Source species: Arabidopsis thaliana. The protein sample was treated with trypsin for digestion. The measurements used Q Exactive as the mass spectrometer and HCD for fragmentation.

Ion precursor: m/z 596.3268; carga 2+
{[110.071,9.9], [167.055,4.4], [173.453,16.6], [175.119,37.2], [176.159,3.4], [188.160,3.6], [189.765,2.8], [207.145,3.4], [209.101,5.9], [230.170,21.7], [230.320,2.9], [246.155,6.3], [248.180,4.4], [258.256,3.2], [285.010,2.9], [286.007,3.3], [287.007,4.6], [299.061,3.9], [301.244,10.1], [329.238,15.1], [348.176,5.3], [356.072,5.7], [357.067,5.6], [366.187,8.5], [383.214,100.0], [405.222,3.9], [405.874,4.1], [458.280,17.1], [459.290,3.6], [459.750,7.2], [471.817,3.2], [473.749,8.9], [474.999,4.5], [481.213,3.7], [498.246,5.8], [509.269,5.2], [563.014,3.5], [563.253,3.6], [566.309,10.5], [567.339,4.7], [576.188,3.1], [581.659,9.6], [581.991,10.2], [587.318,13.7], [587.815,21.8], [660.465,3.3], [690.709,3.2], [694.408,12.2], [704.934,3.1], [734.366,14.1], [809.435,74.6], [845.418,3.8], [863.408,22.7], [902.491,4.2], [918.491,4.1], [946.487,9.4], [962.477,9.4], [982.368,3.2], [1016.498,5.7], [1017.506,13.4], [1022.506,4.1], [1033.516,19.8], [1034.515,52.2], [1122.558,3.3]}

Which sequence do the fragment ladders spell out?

The precursor sits at m/z 596.3268 with charge 2+, so the neutral mass is 1190.639 Da.

y ions, from the C-terminus, starting at water plus a proton (19.018):
y1 175.119: +156.101 = R
y2 246.155: +71.036 = A
y3 383.214: +137.059 = H
y4 498.246: +115.032 = D
y6 734.366: +236.120 = perhaps H + V (order unknown)
y7 863.408: +129.042 = E
Intact peptide (MH+) less the final y ion: 328.24 = V with the terminal +229.16

From the N-terminus, the b series, with one proton (1.007) as its origin:
b1 329.238: +328.231 = V with the terminal +229.16
b2 458.280: +129.042 = E
b4 694.408: +236.128 = perhaps H + V (order unknown)
b5 809.435: +115.027 = D
b6 946.487: +137.052 = H
Spacing between the final b ion and MH+ minus water: 227.15 = perhaps A + R (order unknown)

Reading, N- to C-terminus: [+229.1629]-VE[gap 236.128]DHAR (unresolved stretches are given as masses).

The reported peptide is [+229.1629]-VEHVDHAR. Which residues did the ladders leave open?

HV accounts for the 236.128 gap (calc. 236.127).
Its calculated mass is 1190.636 Da, and the precursor gives 1190.639.

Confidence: 99%
Ion assignments: Imm-H at 110.07 | y1 at 175.12 | internal HA at 209.10 | intact tag at 230.17 | y2 at 246.16 | a1 at 301.24 | b1 at 329.24 | y3-NH3 at 366.19 | y3 at 383.21 | b5 2+ at 405.22 | b2 at 458.28 | b6 2+ at 473.75 | y4-NH3 at 481.21 | y4 at 498.25 | b7 2+ at 509.27 | a3 at 567.34 | prec-H2O 2+ at 587.32 | prec-NH3 2+ at 587.82 | b4 at 694.41 | y6 at 734.37 | b5 at 809.44 | y7 at 863.41 | a6 at 918.49 | b6 at 946.49